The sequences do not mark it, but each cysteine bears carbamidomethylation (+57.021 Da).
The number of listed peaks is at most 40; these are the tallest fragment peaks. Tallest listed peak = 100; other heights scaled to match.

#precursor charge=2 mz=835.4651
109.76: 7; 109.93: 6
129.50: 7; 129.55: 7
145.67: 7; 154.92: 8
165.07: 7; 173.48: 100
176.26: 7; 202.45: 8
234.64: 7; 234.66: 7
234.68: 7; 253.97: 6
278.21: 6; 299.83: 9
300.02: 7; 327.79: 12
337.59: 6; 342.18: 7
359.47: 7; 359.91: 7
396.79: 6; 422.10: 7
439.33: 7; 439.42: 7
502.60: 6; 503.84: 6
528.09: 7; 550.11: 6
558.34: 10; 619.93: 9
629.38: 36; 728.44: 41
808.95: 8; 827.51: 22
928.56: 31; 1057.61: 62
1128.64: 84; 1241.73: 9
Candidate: LGGNSLAETVVAGGIVGR [very high]
PTMs: none
Molecular formula: C71H124N22O24
Error: -0.1 ppm
Share of listed intensity explained: 49%
Bonds covered: 9 of 17
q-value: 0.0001
Taxon: Nitratidesulfovibrio vulgaris
Neutral mass: 1668.916 Da
Order taken from the database: L1-N4, G13-R18
Fragment ions: 342.18 (b4); 558.34 (y6); 629.38 (y7); 728.44 (y8); 827.51 (y9); 928.56 (y10); 1057.61 (y11); 1128.64 (y12); 1241.73 (y13)

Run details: Sample from Nitratidesulfovibrio vulgaris str. Hildenborough. Conditions of this sample: strain: Hildenborough DSM 644; material: whole cell pellet; treatment: no sulfamethoxazole; dose: 0 µM; medium: hydrogen, acetate, sulfate; time: day 31, late stationary phase; extract: tryptic digest of crude extract. The protease used was trypsin. Data were collected with HCD fragmentation on Orbitrap Fusion.